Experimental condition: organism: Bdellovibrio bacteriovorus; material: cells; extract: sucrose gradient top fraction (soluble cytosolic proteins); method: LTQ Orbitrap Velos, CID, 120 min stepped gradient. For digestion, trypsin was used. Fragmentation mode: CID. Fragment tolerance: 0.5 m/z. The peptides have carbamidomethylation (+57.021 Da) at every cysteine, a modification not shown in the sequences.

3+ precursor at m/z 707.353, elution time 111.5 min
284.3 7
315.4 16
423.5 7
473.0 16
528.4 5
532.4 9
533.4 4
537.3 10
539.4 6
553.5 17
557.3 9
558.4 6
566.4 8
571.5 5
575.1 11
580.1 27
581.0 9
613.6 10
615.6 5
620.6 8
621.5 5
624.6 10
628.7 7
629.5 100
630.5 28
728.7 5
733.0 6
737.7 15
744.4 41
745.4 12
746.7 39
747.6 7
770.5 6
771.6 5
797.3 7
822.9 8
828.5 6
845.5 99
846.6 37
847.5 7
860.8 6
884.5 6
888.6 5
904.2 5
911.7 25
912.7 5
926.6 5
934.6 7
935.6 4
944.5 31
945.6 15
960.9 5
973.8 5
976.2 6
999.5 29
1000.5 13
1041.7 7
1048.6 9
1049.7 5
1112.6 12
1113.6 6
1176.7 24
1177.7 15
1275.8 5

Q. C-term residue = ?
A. R, arginine.

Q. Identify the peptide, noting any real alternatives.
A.
- KVTLDVDYNGAVTDPWGNR (99%)

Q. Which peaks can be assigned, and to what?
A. 532.4 (y4); 629.5 (y5); 315.4 (y5²⁺); 744.4 (y6); 845.5 (y7); 423.5 (y7²⁺); 944.5 (y8); 473.0 (y8²⁺); 733.0 (y13²⁺); 557.3 (b5); 934.6 (b8); 1048.6 (b9); 553.5 (b10²⁺); 1176.7 (b11); 1275.8 (b12); 746.7 (b14²⁺); 973.8 (b18²⁺); 926.6 (y8-H2O); 539.4 (b5-H2O); 580.1 (b11-H2O²⁺); 737.7 (b14-H2O²⁺); 630.5 (y5 iso1); 745.4 (y6 iso1); 846.6 (y7 iso1); 935.6 (b8 iso1); 945.6 (y8 iso1); 1049.7 (b9 iso1); 1177.7 (b11 iso1)

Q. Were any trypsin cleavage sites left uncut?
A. 1 altogether: after K1.

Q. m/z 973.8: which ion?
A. The annotation at m/z 973.8 is b18²⁺, which stands for the first 18 residues (KVTLDVDYNGAVTDPWGN), charge 2+.

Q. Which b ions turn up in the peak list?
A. b5, b8, b9, b10, b11, b12, b14 and b18.